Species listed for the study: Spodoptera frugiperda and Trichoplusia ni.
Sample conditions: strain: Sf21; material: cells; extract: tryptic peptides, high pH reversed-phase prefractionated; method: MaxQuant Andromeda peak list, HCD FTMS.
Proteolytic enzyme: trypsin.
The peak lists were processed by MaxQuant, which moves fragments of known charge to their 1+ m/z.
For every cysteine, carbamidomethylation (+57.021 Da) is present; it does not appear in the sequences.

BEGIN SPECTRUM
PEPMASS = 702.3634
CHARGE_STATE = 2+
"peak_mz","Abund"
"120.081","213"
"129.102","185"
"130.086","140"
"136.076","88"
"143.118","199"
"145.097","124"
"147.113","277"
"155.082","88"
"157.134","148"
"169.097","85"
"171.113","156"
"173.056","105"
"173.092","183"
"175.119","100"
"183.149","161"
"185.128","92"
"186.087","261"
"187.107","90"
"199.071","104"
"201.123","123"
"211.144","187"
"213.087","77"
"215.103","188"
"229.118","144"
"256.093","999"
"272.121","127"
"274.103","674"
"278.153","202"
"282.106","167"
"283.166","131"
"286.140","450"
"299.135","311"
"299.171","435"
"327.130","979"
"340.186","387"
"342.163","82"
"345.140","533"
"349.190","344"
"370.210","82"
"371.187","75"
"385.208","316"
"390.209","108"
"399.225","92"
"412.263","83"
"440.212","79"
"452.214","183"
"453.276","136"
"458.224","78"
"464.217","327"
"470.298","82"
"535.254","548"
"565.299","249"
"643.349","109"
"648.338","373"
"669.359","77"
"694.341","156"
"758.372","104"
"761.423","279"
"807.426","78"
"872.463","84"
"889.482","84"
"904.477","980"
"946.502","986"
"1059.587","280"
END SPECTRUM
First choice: GDTAIGQLIADAMK (0.99)
PTMs: none | Elemental formula: C59H102N16O21S | Share of listed intensity explained: 61% | Bond coverage: 12 of 13 | Protein match: Heat shock protein 60 (Hsp60, A0A2H1WYZ7) | Termini: one end was not made by the enzyme | Residues whose order the peaks leave open: G1-D2
Peak labels: y1 (147.113); y2 (278.153); y3 (349.190); y4 (464.217); y5 (535.254); y6 (648.338); y7 (761.423); y8 (889.482); y9 (946.502); y10 (1059.587); b2 (173.056); b3 (274.103); b4 (345.140); b5 (458.224); y1-H2O (129.102); y1-NH3 (130.086); y8-NH3 (872.463); b3-H2O (256.093); b4-H2O (327.130); b5-H2O (440.212); internal IG-CO (143.118); internal TA-CO (145.097); internal TA-H2O (155.082); internal AI-CO (157.134); internal IG (171.113); internal TA (173.092); internal AI (185.128); internal GQ (186.087); internal IGQ (299.171); internal AIGQ (370.210)